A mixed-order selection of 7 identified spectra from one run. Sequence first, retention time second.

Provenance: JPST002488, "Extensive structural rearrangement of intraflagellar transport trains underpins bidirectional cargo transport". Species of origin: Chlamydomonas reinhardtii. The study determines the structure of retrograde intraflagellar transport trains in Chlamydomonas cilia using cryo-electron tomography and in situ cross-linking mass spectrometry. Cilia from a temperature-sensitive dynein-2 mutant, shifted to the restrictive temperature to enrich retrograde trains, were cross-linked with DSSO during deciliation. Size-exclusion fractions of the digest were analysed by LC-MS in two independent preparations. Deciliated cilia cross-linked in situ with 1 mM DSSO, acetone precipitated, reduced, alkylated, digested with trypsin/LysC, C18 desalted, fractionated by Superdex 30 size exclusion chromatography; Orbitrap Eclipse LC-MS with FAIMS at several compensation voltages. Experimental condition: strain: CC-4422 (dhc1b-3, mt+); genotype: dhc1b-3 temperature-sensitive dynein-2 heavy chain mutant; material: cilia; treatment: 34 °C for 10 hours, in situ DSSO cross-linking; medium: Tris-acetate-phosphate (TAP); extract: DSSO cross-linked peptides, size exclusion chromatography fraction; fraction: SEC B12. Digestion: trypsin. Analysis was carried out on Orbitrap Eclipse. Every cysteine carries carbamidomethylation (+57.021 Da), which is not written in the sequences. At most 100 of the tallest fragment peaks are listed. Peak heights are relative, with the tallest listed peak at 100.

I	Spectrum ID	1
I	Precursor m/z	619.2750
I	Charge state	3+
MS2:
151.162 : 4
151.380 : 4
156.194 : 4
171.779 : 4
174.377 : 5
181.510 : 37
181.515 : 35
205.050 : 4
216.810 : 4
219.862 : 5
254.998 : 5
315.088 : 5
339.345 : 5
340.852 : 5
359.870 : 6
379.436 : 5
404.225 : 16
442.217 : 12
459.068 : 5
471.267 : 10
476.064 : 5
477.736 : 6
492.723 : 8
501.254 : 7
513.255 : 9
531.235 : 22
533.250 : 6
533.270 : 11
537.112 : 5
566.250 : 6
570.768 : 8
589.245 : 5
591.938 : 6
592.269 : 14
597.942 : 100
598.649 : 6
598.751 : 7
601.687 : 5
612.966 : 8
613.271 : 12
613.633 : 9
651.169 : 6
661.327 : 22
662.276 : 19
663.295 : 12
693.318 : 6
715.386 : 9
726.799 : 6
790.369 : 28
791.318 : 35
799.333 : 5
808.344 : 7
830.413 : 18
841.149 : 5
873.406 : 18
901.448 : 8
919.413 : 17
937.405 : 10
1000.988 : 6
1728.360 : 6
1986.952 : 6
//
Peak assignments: 404.225 = y(4); 533.270 = y(5) +E; 661.327 = y(6) +Q; 790.369 = y(7) +E; 937.405 = y(8) +M[Oxidation]; 533.250 = y(9) 2+ +K; 663.295 = y(11) 2+ +ME; 531.235 = b(4); 662.276 = b(5) +M; 791.318 = b(6) +E; 919.413 = b(7) +K; 726.799 = b(11) 2+; 873.406 = y(8)-CH4SO; 501.254 = y(9)-CH4SO 2+; 589.245 = b(9)-H2O 2+; 597.942 = p-CH4SO 3+; 613.271 = p-H2O 3+
Sequence: RQMDMEKM[Oxidation]EQEASAR
Confidence: almost certain
RT: 19.2 min

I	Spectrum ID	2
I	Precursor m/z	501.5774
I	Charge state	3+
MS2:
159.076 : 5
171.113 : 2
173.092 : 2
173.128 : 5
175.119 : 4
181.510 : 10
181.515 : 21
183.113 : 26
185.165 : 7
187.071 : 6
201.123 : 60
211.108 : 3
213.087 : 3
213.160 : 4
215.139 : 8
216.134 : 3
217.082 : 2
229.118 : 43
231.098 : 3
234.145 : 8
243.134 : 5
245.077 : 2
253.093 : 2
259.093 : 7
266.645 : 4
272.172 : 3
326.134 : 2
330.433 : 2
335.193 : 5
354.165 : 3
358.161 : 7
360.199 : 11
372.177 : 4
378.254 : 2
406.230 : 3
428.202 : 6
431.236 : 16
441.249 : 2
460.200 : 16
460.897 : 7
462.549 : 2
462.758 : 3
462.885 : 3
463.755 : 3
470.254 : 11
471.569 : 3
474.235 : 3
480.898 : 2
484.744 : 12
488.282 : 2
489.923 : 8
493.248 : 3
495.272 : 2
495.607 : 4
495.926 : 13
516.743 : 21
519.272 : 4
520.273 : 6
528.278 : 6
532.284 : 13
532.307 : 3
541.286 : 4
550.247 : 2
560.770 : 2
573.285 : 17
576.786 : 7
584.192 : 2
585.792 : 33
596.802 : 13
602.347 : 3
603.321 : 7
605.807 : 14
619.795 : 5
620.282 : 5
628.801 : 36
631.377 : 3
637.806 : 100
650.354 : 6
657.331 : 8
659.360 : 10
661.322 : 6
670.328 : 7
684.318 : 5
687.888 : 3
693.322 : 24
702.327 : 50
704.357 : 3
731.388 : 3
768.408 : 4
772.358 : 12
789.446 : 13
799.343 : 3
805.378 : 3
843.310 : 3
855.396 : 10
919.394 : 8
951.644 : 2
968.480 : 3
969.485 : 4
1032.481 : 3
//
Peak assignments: 234.145 = y(2) +SK; 335.193 = y(3) +T; 406.230 = y(4) +A; 520.273 = y(5) +N; 657.331 = y(6) +H; 772.358 = y(7) +D; 919.394 = y(8) +M[Oxidation]; 460.200 = y(8) 2+; 1032.481 = y(9) +L; 516.743 = y(9) 2+; 573.285 = y(10) 2+ +L; 637.806 = y(11) 2+ +E; 702.327 = y(12) 2+ +E; 229.118 = b(2) +VE; 358.161 = b(3) +E; 216.134 = y(2)-H2O; 855.396 = y(8)-CH4SO; 428.202 = y(8)-CH4SO 2+; 968.480 = y(9)-CH4SO; 484.744 = y(9)-CH4SO 2+; 541.286 = y(10)-CH4SO 2+; 605.807 = y(11)-CH4SO 2+; 628.801 = y(11)-H2O 2+; 670.328 = y(12)-CH4SO 2+; 693.322 = y(12)-H2O 2+; 211.108 = b(2)-H2O; 201.123 = a(2); 173.092 = int(AT); 215.139 = int(EL-CO); 231.098 = int(EE-CO); 243.134 = int(EL); 253.093 = int(DH); 259.093 = int(EE); 354.165 = int(EEL-H2O); 372.177 = int(EEL)
Sequence: VEELLM[Oxidation]DHNATSK
Confidence: almost certain
RT: 27.8 min

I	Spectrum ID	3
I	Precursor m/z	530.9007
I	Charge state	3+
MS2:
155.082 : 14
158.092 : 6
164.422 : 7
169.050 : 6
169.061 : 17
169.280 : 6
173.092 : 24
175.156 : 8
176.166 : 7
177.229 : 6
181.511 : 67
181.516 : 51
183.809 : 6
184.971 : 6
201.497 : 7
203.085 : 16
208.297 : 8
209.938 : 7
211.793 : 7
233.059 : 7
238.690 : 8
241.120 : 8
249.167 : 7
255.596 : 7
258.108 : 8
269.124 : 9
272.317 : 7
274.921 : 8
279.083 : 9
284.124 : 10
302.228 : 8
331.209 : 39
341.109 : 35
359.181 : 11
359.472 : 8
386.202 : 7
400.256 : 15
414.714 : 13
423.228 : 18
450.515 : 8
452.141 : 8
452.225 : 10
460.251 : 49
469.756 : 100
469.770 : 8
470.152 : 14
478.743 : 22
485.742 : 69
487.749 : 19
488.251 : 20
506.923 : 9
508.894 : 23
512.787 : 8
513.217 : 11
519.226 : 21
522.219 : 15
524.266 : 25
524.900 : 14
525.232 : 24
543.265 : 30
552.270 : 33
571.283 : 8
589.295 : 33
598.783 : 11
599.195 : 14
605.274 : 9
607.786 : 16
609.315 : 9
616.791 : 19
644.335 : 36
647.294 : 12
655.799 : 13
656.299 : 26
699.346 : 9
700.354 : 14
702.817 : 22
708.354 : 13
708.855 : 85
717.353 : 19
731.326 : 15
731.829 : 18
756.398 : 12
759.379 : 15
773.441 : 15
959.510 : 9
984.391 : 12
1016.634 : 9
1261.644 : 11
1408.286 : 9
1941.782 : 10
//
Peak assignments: 331.209 = y(3) +GVR; 460.251 = y(4) +E; 589.295 = y(5) +E; 717.353 = y(6) +Q; 359.181 = y(6) 2+; 423.228 = y(7) 2+ +K; 487.749 = y(8) 2+ +E; 552.270 = y(9) 2+ +E; 616.791 = y(10) 2+ +E; 702.817 = y(12) 2+ +GD; 731.326 = y(13) 2+ +G; 158.092 = y(1)-NH3; 571.283 = y(5)-H2O; 699.346 = y(6)-H2O; 414.714 = y(7)-NH3 2+; 478.743 = y(8)-H2O 2+; 543.265 = y(9)-H2O 2+; 607.786 = y(10)-H2O 2+; 169.061 = b(2)-H2O; 341.109 = b(4)-H2O; 470.152 = b(5)-H2O; 599.195 = b(6)-H2O; 984.391 = b(9)-H2O; 524.900 = p-H2O 3+; 386.202 = int(EKQ); 488.251 = y(8) 2+ isotope; 525.232 = p-H2O 3+ isotope; 731.829 = y(13) 2+ isotope
Sequence: EGGDEEEKQEEGVR
Confidence: almost certain
RT: 15.9 min

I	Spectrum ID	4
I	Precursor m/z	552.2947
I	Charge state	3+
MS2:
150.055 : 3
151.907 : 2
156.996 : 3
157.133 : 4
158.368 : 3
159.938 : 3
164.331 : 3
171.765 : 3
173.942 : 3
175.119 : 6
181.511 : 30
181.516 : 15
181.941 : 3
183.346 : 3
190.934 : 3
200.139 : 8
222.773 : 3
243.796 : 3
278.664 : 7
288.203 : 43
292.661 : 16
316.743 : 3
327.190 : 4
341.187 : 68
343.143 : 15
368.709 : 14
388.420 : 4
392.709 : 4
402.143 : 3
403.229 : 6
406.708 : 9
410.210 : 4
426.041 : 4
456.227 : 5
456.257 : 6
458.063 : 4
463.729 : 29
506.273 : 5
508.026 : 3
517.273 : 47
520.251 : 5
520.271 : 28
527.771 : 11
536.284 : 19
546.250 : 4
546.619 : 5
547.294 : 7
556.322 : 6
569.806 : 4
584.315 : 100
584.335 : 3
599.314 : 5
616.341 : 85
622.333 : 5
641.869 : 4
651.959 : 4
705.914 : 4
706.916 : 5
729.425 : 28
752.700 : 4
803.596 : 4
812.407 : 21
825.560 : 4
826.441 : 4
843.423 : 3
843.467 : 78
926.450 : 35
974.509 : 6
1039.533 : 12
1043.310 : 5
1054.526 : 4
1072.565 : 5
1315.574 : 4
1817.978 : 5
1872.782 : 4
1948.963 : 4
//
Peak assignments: 175.119 = y(1) +R; 288.203 = y(2) +L; 403.229 = y(3) +D; 517.273 = y(4) +N; 616.341 = y(5) +V; 729.425 = y(6) +I; 843.467 = y(7) +N; 974.509 = y(8) +M; 536.284 = y(9) 2+ +P; 456.257 = b(4); 584.315 = b(5) +Q; 292.661 = b(5) 2+; 341.187 = b(6) 2+ +P; 812.407 = b(7) +M; 406.708 = b(7) 2+; 926.450 = b(8) +N; 463.729 = b(8) 2+; 1039.533 = b(9) +I; 520.271 = b(9) 2+; 569.806 = b(10) 2+ +V; 599.314 = y(5)-NH3; 826.441 = y(7)-NH3; 1054.526 = y(9)-NH3; 527.771 = y(9)-NH3 2+; 556.322 = a(5); 546.619 = p-NH3 3+; 343.143 = int(PMN); 456.227 = int(PMNI)
Sequence: LRDAQPMNIVNDLR
Confidence: almost certain
RT: 49.5 min

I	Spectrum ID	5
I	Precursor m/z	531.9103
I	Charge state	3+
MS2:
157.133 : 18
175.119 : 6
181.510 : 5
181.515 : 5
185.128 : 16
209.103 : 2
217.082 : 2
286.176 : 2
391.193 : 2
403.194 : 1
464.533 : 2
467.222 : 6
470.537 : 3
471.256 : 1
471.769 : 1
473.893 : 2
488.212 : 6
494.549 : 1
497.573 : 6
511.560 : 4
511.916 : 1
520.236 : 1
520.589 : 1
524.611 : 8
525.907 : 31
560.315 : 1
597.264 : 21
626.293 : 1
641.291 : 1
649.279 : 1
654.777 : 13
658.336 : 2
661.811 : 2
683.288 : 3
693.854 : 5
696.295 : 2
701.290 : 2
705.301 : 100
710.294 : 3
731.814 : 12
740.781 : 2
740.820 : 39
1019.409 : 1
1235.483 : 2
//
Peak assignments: 175.119 = y(1) +R; 391.193 = y(3) +TD; 520.236 = y(4) +E; 649.279 = y(5) +E; 403.194 = y(6) 2+ +R; 467.222 = y(7) 2+ +Q; 597.264 = y(9) 2+ +ME; 654.777 = y(10) 2+ +D; 705.301 = y(11) 2+ +T; 470.537 = y(11) 3+; 740.820 = y(12) 2+ +A; 185.128 = b(2) +LA; 286.176 = b(3) +T; 696.295 = y(11)-H2O 2+; 731.814 = y(12)-H2O 2+; 157.133 = a(2); 525.907 = p-H2O 3+; 217.082 = int(TD)
Sequence: LATDMEQREETDR
Confidence: almost certain
RT: 24.0 min

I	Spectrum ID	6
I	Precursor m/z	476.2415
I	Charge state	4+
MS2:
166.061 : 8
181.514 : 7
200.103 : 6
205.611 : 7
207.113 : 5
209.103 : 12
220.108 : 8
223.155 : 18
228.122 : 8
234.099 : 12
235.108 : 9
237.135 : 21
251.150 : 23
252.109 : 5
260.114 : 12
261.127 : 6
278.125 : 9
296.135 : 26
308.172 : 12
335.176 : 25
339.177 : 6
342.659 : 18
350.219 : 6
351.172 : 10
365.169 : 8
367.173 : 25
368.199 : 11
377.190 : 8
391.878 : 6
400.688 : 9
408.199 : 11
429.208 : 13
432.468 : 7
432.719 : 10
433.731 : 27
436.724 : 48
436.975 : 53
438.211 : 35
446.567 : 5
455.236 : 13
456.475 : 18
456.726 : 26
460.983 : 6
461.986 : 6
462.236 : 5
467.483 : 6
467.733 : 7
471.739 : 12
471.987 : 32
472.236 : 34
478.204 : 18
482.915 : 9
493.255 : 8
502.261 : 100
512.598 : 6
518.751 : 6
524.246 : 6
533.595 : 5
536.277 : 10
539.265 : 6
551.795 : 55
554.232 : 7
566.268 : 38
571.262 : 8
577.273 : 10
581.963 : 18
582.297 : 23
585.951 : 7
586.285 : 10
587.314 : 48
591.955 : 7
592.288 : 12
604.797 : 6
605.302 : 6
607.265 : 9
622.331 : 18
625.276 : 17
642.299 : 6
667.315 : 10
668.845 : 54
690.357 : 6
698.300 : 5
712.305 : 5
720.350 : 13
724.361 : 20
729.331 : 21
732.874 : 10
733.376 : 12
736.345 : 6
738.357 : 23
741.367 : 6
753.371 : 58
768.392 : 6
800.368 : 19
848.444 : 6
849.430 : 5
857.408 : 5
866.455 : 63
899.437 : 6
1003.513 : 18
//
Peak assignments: 622.331 = y(5); 753.371 = y(6) +M; 377.190 = y(6) 2+; 866.455 = y(7) +L; 433.731 = y(7) 2+; 1003.513 = y(8) +H; 502.261 = y(8) 2+; 335.176 = y(8) 3+; 551.795 = y(9) 2+ +V; 368.199 = y(9) 3+; 587.314 = y(10) 2+ +A; 391.878 = y(10) 3+; 668.845 = y(11) 2+ +Y; 732.874 = y(12) 2+ +Q; 768.392 = y(13) 2+ +A; 512.598 = y(13) 3+; 536.277 = y(14) 3+ +A; 581.963 = y(15) 3+ +H; 436.724 = y(15) 4+; 461.986 = y(16) 4+ +T; 296.135 = b(3) +GTH; 367.173 = b(4) +A; 438.211 = b(5) +A; 566.268 = b(6) +Q; 729.331 = b(7) +Y; 365.169 = b(7) 2+; 800.368 = b(8) +A; 400.688 = b(8) 2+; 899.437 = b(9) +V; 518.751 = b(10) 2+ +H; 585.951 = b(16) 3+; 605.302 = y(5)-NH3; 736.345 = y(6)-NH3; 848.444 = y(7)-H2O; 849.430 = y(7)-NH3; 493.255 = y(8)-H2O 2+; 724.361 = y(12)-NH3 2+; 278.125 = b(3)-H2O; 712.305 = b(7)-NH3; 339.177 = a(4); 471.739 = p-H2O 4+; 471.987 = p-NH3 4+; 200.103 = int(AQ); 207.113 = int(YA-CO); 209.103 = int(HA); 223.155 = int(HL-CO); 235.108 = int(YA); 237.135 = int(VH); 251.150 = int(HL); 308.172 = int(AVH); 350.219 = int(VHL); 408.199 = int(HAAQ); 462.236 = int(QYAV); 436.975 = y(15) 4+ isotope; 472.236 = p-NH3 4+ isotope; 582.297 = y(15) 3+ isotope; 586.285 = b(16) 3+ isotope; 733.376 = y(12) 2+ isotope
Sequence: GTHAAQYAVHLMFRGDK
Confidence: almost certain
RT: 36.6 min

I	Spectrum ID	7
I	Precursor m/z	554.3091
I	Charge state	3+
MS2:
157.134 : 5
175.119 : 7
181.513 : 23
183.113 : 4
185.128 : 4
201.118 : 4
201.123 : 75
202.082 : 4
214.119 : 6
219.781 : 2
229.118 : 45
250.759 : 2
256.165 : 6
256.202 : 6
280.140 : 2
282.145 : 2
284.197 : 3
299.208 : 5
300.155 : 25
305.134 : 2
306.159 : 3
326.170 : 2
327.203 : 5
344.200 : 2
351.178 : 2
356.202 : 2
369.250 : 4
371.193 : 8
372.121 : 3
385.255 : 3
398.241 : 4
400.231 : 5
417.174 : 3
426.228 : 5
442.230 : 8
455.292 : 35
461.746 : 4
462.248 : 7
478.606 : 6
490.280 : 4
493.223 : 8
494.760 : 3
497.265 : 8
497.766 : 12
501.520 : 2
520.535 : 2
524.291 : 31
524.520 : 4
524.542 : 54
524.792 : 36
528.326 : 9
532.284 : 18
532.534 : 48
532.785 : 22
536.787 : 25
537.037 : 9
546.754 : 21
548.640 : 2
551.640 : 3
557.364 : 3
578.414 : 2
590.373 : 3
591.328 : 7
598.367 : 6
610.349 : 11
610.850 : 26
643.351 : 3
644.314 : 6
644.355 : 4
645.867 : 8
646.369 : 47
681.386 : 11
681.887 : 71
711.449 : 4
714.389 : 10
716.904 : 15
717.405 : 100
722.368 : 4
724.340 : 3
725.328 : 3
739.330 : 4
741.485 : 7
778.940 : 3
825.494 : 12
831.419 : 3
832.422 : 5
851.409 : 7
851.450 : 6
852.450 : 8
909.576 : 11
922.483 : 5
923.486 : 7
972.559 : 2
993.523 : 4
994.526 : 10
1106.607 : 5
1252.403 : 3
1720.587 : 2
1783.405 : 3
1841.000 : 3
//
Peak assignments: 175.119 = y(1) +R; 400.231 = y(4) +GPA; 528.326 = y(5) +K; 643.351 = y(6) +D; 714.389 = y(7) +A; 851.450 = y(8) +H; 426.228 = y(8) 2+; 922.483 = y(9) +A; 461.746 = y(9) 2+; 993.523 = y(10) +A; 497.265 = y(10) 2+; 1106.607 = y(11) +L; 610.349 = y(12) 2+ +L; 645.867 = y(13) 2+ +A; 681.386 = y(14) 2+ +A; 716.904 = y(15) 2+ +A; 229.118 = b(2) +DL; 300.155 = b(3) +A; 371.193 = b(4) +A; 442.230 = b(5) +A; 282.145 = b(3)-H2O; 201.123 = a(2); 214.119 = int(AAA); 256.165 = int(LAA); 280.140 = int(AAH); 327.203 = int(LAAA); 351.178 = int(AAHA); 369.250 = int(AALL)
Sequence: DLAAALLAAHADKGPAR
Confidence: almost certain
RT: 47.0 min